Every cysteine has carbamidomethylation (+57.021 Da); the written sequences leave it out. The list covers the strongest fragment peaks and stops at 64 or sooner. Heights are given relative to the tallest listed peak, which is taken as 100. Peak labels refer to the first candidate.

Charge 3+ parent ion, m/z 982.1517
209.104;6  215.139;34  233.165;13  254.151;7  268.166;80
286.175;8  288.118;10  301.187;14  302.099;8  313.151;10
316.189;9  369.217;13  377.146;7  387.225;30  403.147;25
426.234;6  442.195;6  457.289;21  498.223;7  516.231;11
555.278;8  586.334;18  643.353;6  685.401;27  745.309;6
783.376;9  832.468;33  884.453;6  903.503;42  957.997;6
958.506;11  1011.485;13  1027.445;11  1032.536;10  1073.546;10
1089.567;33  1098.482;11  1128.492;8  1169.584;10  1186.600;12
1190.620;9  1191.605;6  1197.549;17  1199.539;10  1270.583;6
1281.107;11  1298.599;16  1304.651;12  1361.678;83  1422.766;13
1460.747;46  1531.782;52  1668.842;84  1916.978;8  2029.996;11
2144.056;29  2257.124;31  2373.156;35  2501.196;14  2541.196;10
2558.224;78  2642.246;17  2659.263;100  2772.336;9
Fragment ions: 301.187 y3; 457.289 y4; 586.334 y5; 685.401 y6; 832.468 y7; 903.503 y8; 1032.536 y9; 1089.567 y10; 1190.620 y11; 1304.651 y12; 1361.678 y13; 1460.747 y14; 1531.782 y15; 1668.842 y16; 884.453 y17++; 957.997 y18++; 2029.996 y19; 2144.056 y20; 2257.124 y21; 1186.600 y22++; 2501.196 y23; 2558.224 y24; 2659.263 y25; 2772.336 y26; 286.175 b3; 387.225 b4; 2541.196 y24-NH3; 2642.246 y25-NH3; 268.166 b3-H2O; 369.217 b4-H2O; 426.234 b5-H2O; 555.278 b6-H2O; 783.376 b8-H2O; 209.104 internal HA; 215.139 internal TI; 288.118 internal TGE; 302.099 internal GED; 316.189 internal TIT; 377.146 internal NDF; 403.147 internal TGED; 958.506 y18++ M+1
Proposed sequence: ATITGEDINDFVHAVGNTGEAFVERPGK
Chance of being right: 99%
PTMs: none | Molecular formula: C128H198N36O44 | Error: -1.0 ppm | Cleavages seen: 24 of 27 | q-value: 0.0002 | Measured neutral mass: 2943.433 Da

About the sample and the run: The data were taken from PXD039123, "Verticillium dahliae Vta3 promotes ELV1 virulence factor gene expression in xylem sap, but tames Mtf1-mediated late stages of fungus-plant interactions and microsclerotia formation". The sample under study is from Verticillium dahliae JR2. The sample: strain: JR2; material: mycelium; medium: potato dextrose medium; time: 5 days growth; extract: GFP-Trap pull-down eluate. Enzyme used for proteolysis: trypsin. Recorded on Q Exactive HF. Processing: isotope clusters collapsed and converted to charge 1; other peaks left as measured.